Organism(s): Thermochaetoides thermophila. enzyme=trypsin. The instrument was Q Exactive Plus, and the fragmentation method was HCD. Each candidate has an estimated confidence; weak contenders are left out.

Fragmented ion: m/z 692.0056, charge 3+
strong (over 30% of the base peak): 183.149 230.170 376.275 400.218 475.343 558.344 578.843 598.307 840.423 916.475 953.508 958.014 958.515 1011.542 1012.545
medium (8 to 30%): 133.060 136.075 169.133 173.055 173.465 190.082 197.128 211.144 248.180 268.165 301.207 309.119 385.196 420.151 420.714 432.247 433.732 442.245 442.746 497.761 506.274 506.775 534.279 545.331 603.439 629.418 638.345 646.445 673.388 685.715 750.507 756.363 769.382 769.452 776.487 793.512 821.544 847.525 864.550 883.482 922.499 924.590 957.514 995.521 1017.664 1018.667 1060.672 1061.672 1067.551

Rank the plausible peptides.
[TMT6plex]-HAAEMAINQMQGYPIGN - 0.99

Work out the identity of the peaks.
- y1, 133.060
- immonium Y, 136.075
- y2-17, 173.055
- y2, 190.082
- whole tag, 230.170
- internal PIG, 268.165
- b5^2, 385.196
- y4, 400.218
- b6^2, 420.714
- b8^2, 534.279
- b9^2, 598.307
- b4, 638.345
- b12^2, 756.363
- b5, 769.382
- b6, 840.423
- b7, 953.508
- b8, 1067.551